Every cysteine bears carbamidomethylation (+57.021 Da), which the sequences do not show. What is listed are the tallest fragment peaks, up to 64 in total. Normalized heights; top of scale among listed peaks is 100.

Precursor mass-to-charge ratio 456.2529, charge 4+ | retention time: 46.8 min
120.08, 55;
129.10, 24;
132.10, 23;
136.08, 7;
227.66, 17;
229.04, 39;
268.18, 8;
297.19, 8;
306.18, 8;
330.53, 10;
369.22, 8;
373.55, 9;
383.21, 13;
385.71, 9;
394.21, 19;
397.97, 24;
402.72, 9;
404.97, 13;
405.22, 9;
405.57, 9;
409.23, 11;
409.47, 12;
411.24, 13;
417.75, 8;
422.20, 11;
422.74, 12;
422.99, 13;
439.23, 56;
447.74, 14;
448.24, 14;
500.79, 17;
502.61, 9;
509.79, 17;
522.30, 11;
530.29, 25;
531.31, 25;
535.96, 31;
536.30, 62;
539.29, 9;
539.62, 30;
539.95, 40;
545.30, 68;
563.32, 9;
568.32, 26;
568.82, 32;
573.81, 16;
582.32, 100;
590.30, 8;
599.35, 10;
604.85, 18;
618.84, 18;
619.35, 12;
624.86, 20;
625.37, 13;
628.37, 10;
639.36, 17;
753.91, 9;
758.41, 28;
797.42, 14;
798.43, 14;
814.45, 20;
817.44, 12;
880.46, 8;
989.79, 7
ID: KRTLEGELHDLRGQVA
P(correct): 90%
Precursor mass error: -1.8 ppm | Share of listed intensity explained: 21% | Backbone bonds with an ion: 7 of 15 | Protein's organism: Homo sapiens | Measured neutral mass: 1820.982 Da
What each peak is: b2-NH3+ = 268.18, b5-NH3++ = 306.18, b3-NH3+ = 369.22, y8-H2O++ = 439.23, y8++ = 448.24, b13+++ = 502.61, b14+++ = 545.30, b10++ = 590.30, b5+ = 628.37, y7+ = 758.41, b7-NH3+ = 797.42, b7+ = 814.45, b14++ = 817.44

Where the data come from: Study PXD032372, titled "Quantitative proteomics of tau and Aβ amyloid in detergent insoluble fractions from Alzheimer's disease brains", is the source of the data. The material is from Homo sapiens. Conditions of this sample: material: frontal cortex; clinical group: Alzheimer's disease. Digest: Lys-N. Data were collected with HCD fragmentation on Orbitrap Eclipse.